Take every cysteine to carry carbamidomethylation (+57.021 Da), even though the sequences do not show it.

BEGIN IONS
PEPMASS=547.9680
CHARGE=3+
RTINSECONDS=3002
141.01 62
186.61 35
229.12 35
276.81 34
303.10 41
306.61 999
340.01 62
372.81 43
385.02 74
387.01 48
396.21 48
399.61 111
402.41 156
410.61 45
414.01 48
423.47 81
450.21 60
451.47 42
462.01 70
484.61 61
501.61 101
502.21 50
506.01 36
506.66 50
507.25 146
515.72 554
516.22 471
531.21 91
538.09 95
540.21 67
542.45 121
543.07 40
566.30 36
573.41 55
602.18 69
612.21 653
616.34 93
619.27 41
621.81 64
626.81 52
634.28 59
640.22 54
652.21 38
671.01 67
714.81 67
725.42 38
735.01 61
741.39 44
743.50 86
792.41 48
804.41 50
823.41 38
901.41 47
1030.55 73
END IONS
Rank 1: VEGKDDVTGEPLVQR
Reliability: 0.99
Mods: none | Calculated monoisotopic mass: 1640.8370 Da | Error: +27.5 ppm | Backbone bonds with an ion: 5 of 14 | Protein's organism: Desulfococcus multivorans | Residues whose order the peaks leave open: V1-V7, P11-L12, V13-R15
Ions assigned: y5++ at 306.61, y7++ at 399.61, y3 at 402.41, b9++ at 451.47, b10++ at 516.22, b12-H2O++ at 612.21, a6 at 616.34, b7 at 743.50, b10 at 1030.55

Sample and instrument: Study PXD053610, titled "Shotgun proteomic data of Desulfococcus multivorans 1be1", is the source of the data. Sample organism: Desulfococcus multivorans DSM 2059. Sample details: strain: 1be1 (DSM 2059); material: cells; extract: whole-cell lysate, tryptic digest (soluble proteins, shotgun). The digestion used trypsin. Analysis was carried out on Bruker Daltonics amaZon series. Fragment m/z values are accurate only to about 0.5.